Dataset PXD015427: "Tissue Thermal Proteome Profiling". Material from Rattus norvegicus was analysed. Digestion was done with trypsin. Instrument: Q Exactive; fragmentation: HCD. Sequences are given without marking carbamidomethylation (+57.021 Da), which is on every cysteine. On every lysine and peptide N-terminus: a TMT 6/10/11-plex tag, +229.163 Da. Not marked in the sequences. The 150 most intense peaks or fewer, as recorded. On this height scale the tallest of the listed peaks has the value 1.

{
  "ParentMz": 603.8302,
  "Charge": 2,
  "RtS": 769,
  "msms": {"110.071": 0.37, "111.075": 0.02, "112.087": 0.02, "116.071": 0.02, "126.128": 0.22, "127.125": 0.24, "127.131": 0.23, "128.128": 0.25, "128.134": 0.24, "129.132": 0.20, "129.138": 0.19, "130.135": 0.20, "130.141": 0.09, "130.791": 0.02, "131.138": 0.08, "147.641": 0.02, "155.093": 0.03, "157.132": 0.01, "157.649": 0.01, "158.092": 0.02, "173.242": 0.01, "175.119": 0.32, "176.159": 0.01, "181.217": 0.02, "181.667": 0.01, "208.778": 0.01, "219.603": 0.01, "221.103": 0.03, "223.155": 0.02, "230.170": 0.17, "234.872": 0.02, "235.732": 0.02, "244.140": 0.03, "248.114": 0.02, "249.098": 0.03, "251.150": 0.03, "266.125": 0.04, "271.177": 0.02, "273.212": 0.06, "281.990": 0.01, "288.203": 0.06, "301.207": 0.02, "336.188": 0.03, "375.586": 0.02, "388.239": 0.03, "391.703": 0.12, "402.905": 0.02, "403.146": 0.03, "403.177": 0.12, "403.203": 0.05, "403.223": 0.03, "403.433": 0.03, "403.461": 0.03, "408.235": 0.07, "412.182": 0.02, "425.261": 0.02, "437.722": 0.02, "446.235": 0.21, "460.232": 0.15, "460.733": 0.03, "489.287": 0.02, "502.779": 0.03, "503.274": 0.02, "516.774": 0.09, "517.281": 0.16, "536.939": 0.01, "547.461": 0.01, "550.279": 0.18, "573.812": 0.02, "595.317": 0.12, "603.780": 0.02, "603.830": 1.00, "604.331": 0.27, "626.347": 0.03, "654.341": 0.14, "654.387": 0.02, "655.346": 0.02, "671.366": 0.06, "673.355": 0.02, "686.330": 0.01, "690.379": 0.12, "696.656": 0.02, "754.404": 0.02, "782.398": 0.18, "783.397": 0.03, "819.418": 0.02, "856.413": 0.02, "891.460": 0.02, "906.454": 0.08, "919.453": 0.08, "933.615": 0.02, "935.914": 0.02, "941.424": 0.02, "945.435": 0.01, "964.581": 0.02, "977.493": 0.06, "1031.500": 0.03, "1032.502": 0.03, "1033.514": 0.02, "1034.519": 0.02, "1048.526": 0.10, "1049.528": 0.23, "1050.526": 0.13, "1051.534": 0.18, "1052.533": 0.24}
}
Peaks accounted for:
| m/z | ion |
|---|---|
| 175.119 | y1 |
| 288.203 | y2 |
| 425.261 | y3 |
| 690.379 | y5 |
| 819.418 | y6 |
| 906.454 | y7 |
| 301.207 | b1 |
| 388.239 | b2 |
| 517.281 | b3 |
| 654.341 | b4 |
| 782.398 | b5 |
| 391.703 | b5(2+) |
| 919.453 | b6 |
| 460.232 | b6(2+) |
| 516.774 | b7(2+) |
| 158.092 | y1-NH3 |
| 271.177 | y2-NH3 |
| 408.235 | y3-NH3 |
| 673.355 | y5-NH3 |
| 273.212 | a1 |
| 489.287 | a3 |
| 626.347 | a4 |
| 754.404 | a5 |
| 891.460 | a6 |
| 595.317 | precursor-NH3(2+) |
| 603.830 | precursor(2+) |
| 223.155 | int. HI-CO |
| 251.150 | int. HI |
| 266.125 | int. HQ |
| 110.071 | imm. H |
| 112.087 | imm. R-NH3 |
| 230.170 | tag ion |
| 126.128 | reporter ion |
| 127.125 | reporter ion |
| 127.131 | reporter ion |
| 128.128 | reporter ion |
| 128.134 | reporter ion |
| 129.132 | reporter ion |
| 129.138 | reporter ion |
| 130.135 | reporter ion |
| 130.141 | reporter ion |
| 131.138 | reporter ion |
| 111.075 | imm. H 13C |
| 460.733 | b6(2+) 13C |
| 604.331 | precursor(2+) 13C |
| 655.346 | b4 13C |
| 783.397 | b5 13C |
Call: ASEHQHIR [almost certain, 99%]
Chemical formula: C48[13C]4H84N17[15N]O15
Calculated mass: 1205.6468 Da
Intensity explained: 70%
Backbone bonds with an ion: 7 of 7
Taxon: Rattus norvegicus
Stretches of unproven order: none